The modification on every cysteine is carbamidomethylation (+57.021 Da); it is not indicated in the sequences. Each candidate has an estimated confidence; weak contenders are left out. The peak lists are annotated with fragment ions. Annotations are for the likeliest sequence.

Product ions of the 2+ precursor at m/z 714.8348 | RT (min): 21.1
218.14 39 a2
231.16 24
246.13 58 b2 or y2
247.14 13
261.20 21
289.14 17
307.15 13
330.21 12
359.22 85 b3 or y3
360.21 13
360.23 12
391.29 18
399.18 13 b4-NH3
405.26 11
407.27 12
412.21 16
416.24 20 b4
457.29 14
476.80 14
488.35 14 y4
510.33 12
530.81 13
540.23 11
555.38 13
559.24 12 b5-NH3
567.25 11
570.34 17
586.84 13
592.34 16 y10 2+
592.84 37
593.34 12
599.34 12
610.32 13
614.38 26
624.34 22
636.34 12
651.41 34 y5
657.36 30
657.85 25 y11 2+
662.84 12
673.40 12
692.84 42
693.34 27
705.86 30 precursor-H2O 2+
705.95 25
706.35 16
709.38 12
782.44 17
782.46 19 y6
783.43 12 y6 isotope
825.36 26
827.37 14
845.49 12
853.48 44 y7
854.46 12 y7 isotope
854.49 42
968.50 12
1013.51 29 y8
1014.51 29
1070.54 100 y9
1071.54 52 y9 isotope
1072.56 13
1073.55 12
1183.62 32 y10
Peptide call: NMIGCAMYELVK (prob. 0.99)
Calculated monoisotopic mass: 1427.6611 Da
Mass error: -4.2 ppm
Cleavages seen: 8 of 11
Protein match: V-type proton ATPase catalytic subunit A (VMA1, P17255)
Protein's organism: Saccharomyces cerevisiae
Neutral mass: 1427.655 Da
Peptide ends: one end was not made by the enzyme
Order taken from the database: E9-K12

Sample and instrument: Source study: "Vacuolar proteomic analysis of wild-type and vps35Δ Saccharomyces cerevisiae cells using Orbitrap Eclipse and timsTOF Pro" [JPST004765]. Sample source (organism): Saccharomyces cerevisiae. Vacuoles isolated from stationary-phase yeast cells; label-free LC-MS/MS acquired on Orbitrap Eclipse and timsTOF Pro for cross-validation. Recorded for this sample: strain: BY4741; material: isolated vacuoles; genotype: vps35 deletion; time: stationary phase. The enzyme used for digestion was trypsin. Low-resolution MS/MS; allow 0.5 m/z on fragment masses.